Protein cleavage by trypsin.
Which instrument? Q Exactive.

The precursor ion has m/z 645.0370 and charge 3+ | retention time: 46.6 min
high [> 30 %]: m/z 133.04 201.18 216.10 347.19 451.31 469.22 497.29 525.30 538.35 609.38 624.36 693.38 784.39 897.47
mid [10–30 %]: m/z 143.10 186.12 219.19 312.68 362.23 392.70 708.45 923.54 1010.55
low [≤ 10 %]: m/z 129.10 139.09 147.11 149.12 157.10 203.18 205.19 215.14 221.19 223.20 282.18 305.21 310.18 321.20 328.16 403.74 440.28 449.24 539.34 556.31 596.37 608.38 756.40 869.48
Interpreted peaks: 784.39 (b4) | 609.38 (y3) | 624.36 (b3) | 897.47 (b5) | 525.30 (b2) | 538.35 (y2) | 133.04 (Imm-C(cam)) | 451.31 (y1) | 216.10 (int TN) | 362.23 (b1) | 1010.55 (b6) | 708.45 (y4) | 923.54 (y6) | 305.21 (tag ion) | 869.48 (a5) | 596.37 (a3)
Sequence: [iTRAQ8plex]-GYVC[Carbamidomethyl]IITNVASK[iTRAQ8plex]
How sure: 0.99
Error: -3.7 ppm | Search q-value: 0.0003 | Source protein: Glutathione peroxidase (A0A1X8VCI6) | Protein positions: 6-17 | Taxon: Ctenopharyngodon idella | Measured neutral mass: 1932.089 Da